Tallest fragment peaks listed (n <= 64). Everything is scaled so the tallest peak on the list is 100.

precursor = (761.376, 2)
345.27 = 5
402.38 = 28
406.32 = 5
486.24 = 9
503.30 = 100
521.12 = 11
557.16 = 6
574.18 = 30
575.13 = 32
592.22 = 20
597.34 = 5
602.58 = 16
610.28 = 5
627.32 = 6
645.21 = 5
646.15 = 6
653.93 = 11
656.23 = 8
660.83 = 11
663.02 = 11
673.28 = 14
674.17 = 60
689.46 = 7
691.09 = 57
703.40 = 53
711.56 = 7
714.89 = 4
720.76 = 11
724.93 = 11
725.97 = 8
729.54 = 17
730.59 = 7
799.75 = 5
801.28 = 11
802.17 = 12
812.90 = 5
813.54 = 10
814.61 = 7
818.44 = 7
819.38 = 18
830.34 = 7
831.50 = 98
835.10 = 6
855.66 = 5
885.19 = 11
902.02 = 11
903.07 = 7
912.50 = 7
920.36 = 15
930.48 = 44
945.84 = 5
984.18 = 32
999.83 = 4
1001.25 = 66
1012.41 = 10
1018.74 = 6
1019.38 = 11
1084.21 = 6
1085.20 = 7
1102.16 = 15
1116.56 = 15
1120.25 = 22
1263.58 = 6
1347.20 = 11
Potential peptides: {"[Carbamidomethyl]-SGGM[Oxidation]DAVQTVTGGLR": "leaning"}
Measured neutral mass: 1520.737 Da
Peak labels: 345.27 y3 | 402.38 y4 | 503.30 y5 | 602.58 y6 | 703.40 y7 | 831.50 y8 | 930.48 y9 | 1116.56 y11 | 1263.58 y12 | 660.83 y13 2+ | 689.46 y14 2+ | 406.32 b4 | 521.12 b5 | 592.22 b6 | 691.09 b7 | 819.38 b8 | 920.36 b9 | 1019.38 b10 | 1120.25 b11 | 486.24 y5-NH3 | 813.54 y8-H2O | 912.50 y9-H2O | 574.18 b6-H2O | 673.28 b7-H2O | 801.28 b8-H2O | 802.17 b8-NH3 | 1001.25 y10 or b10-H2O

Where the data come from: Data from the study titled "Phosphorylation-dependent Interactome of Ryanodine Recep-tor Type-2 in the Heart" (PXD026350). Sample origin: Mus musculus. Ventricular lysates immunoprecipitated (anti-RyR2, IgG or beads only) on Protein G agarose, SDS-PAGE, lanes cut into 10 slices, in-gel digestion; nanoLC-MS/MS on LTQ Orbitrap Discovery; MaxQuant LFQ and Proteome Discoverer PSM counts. The sample: material: heart ventricle lysate. The enzyme used for digestion was trypsin. Acquisition details: instrument LTQ Orbitrap Discovery, fragmentation CID. The fragment scans are low resolution (about ±0.5 m/z).